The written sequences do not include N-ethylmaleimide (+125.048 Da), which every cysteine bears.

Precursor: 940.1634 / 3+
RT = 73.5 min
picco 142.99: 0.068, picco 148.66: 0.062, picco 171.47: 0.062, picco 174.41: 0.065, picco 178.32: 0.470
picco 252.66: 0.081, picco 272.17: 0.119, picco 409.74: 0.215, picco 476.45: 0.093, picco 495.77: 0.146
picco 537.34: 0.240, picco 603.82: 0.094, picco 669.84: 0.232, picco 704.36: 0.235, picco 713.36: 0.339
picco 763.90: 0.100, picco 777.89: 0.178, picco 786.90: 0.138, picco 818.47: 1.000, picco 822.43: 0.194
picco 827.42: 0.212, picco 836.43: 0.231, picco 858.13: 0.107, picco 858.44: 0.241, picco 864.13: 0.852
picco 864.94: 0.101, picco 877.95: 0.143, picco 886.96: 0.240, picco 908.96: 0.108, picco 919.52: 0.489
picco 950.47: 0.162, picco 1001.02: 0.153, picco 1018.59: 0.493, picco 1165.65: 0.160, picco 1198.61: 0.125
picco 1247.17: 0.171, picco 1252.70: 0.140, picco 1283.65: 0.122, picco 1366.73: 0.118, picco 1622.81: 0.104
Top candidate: LDPPPSRPASSLSFNSFVTPPSPPPVK (90%)
PTMs: none | Precursor mass error: -0.6 ppm | Share of listed intensity explained: 51% | Backbone bonds with an ion: 9 of 26 | Observed mass: 2817.468 Da | Residues the ladder does not order: L1-D2, P4-F14, P20-S22, P23-K27
Peaks accounted for:
picco 142.99: 0.068 [none], picco 148.66: 0.062 [none], picco 171.47: 0.062 [none], picco 174.41: 0.065 [none], picco 178.32: 0.470 [none]
picco 252.66: 0.081 [none], picco 272.17: 0.119 [none], picco 409.74: 0.215 [y(8) 2+], picco 476.45: 0.093 [none], picco 495.77: 0.146 [none]
picco 537.34: 0.240 [y(5)], picco 603.82: 0.094 [none], picco 669.84: 0.232 [none], picco 704.36: 0.235 [none], picco 713.36: 0.339 [none]
picco 763.90: 0.100 [none], picco 777.89: 0.178 [none], picco 786.90: 0.138 [none], picco 818.47: 1.000 [y(8)], picco 822.43: 0.194 [none]
picco 827.42: 0.212 [b(16) 2+], picco 836.43: 0.231 [none], picco 858.13: 0.107 [none], picco 858.44: 0.241 [none], picco 864.13: 0.852 [y(25) 3+]
picco 864.94: 0.101 [none], picco 877.95: 0.143 [none], picco 886.96: 0.240 [none], picco 908.96: 0.108 [none], picco 919.52: 0.489 [y(9)]
picco 950.47: 0.162 [b(18) 2+], picco 1001.02: 0.153 [b(19) 2+], picco 1018.59: 0.493 [y(10)], picco 1165.65: 0.160 [y(11)], picco 1198.61: 0.125 [none]
picco 1247.17: 0.171 [y(24) 2+], picco 1252.70: 0.140 [y(12)], picco 1283.65: 0.122 [none], picco 1366.73: 0.118 [y(13)], picco 1622.81: 0.104 [none]

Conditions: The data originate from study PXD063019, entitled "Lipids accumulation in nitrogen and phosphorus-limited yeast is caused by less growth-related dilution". Organisms in this study: Yarrowia lipolytica and Rhodotorula toruloides. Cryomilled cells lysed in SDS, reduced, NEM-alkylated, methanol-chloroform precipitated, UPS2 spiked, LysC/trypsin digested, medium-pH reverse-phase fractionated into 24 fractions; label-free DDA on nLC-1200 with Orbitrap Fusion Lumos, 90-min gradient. Digestion was done with trypsin. Tandem mass spectra were obtained by HCD.